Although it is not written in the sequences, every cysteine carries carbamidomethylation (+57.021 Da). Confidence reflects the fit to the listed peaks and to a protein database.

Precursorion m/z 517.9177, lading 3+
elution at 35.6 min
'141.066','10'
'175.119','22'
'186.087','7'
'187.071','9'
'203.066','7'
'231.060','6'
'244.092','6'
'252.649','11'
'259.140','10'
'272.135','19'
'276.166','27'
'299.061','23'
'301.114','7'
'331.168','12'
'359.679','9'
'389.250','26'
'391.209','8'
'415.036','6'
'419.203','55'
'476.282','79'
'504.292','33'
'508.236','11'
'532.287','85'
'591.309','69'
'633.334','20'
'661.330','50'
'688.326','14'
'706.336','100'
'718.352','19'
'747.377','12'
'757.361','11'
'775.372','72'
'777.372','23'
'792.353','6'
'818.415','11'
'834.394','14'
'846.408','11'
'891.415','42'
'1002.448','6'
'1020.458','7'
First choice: RDFIEGGADDSITR
Match confidence: very strong, 99%
Modified residues: none; Chemical formula: C64H102N20O25; Matched intensity: 93%; Taxon: Homo sapiens
Annotation: 175.119 (y1); 186.087 (GGA internal); 187.071 (EG internal); 203.066 (DS internal); 231.060 (DD internal); 244.092 (EGG internal); 259.140 (y2-NH3); 272.135 (b2); 276.166 (y2); 301.114 (GGAD internal); 331.168 (b5²⁺); 359.679 (b6²⁺); 389.250 (y3); 391.209 (a3); 419.203 (b3); 476.282 (y4); 504.292 (a4); 532.287 (b4); 591.309 (y5); 633.334 (a5); 661.330 (b5); 688.326 (y6-H2O); 706.336 (y6); 718.352 (b6); 747.377 (a7); 757.361 (b7-H2O); 775.372 (b7); 777.372 (y7); 818.415 (a8); 834.394 (y8); 846.408 (b8); 891.415 (y9); 1002.448 (y10-H2O); 1020.458 (y10)

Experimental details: The sample was prepared from Homo sapiens. Which fragmentation method? HCD.